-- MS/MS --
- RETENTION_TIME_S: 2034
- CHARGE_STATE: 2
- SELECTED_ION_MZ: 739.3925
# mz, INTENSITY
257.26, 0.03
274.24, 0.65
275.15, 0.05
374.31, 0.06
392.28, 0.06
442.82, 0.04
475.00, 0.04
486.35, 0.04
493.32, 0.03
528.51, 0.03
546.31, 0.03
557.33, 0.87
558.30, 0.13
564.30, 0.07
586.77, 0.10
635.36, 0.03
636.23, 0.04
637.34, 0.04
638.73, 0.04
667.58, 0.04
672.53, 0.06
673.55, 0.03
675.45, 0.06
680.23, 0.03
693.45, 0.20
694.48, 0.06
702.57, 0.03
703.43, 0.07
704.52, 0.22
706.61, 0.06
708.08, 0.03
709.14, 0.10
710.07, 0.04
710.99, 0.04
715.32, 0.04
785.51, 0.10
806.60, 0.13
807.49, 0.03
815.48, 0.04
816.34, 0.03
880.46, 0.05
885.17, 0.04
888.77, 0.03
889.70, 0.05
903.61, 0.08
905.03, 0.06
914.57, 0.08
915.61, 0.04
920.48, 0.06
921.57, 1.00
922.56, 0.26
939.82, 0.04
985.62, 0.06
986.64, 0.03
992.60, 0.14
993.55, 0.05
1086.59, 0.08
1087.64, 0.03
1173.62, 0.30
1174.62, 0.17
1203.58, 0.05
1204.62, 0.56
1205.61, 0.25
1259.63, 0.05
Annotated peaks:
274.24,y2 +VR
486.35,y4 +PD
557.33,y5 +A
672.53,y6 +D
785.51,y7 +I
914.57,y8 +E
985.62,y9 +A
1086.59,y10 +T
392.28,b1 +[+304.2054]-S
493.32,b2 +T
564.30,b3 +A
693.45,b4 +E
806.60,b5 +I
921.57,b6 +D
992.60,b7 +A
1204.62,b9 +PD
257.26,y2-NH3
546.31,b3-H2O
675.45,b4-H2O
903.61,b6-H2O
558.30,y5 13C
673.55,y6 13C
694.48,b4 13C
807.49,b5 13C
915.61,y8 13C
922.56,b6 13C
986.64,y9 13C
993.55,b7 13C
1087.64,y10 13C
1205.61,b9 13C
Call: [+304.2054]-STAEIDAPDVR
P(correct): 99%
Other possibilities: nothing close
PTMs: an iTRAQ 8-plex tag on the N-terminus
Formula: C55[13C]7H104N17[15N]O23
Error: -1.5 ppm
Intensity explained: 71%
Source protein: Dishevelled-binding antagonist of beta-catenin 3 (Dact3, M0R4J7)
Location: 510-520
Observed mass: 1476.770 Da

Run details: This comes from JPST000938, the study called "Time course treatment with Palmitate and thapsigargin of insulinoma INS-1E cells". organism=Rattus rattus. Protease: trypsin. The fragmentation method was CID, and the measurements were made on LTQ Orbitrap Velos. Fragments were measured at unit resolution, so match them within 0.5 m/z.